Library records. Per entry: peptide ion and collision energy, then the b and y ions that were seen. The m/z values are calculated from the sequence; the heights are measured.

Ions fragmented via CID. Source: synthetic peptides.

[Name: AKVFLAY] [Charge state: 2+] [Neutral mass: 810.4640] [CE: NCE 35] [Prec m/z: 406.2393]
m/z  Abund  annotation
740.434  1  y6
630.397  100  b6
612.339  28  y5
559.360  28  b5
513.271  8  y4
446.276  20  b4
366.202  16  y3
315.702  4  b6++
299.208  5  b3
253.118  24  y2
200.139  18  b2
182.081  60  y1

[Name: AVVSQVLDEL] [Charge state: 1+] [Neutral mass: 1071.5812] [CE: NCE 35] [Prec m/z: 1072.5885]
m/z  Abund  annotation
1001.551  1  y9
941.494  100  b9
902.483  4  y8
812.451  18  b8
803.415  8  y7
716.383  3  y6
697.424  17  b7
588.324  2  y5
584.340  14  b6
485.272  4  b5

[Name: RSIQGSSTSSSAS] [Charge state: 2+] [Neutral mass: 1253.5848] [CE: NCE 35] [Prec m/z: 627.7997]
m/z  Abund  annotation
1078.512  20  b11
991.480  24  b10
904.448  22  b9
898.375  9  y10
817.416  17  b8
770.316  19  y9
716.369  9  b7
713.295  4  y8
575.278  100  b12++
542.305  7  b5
539.231  30  y6
496.244  4  b10++
485.283  30  b4
452.728  4  b9++
438.183  9  y5
357.224  9  b3
351.151  6  y4
315.172  2  b6++
264.119  4  y3

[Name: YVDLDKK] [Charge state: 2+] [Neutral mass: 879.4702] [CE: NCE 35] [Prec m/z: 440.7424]
m/z  Abund  annotation
734.372  3  b6
717.414  9  y6
618.346  100  y5
606.277  51  b5
503.319  9  y4
491.250  4  b4
390.235  4  y3
378.166  13  b3
359.211  3  y6++
309.676  2  y5++
275.208  52  y2
263.139  26  b2
147.113  5  y1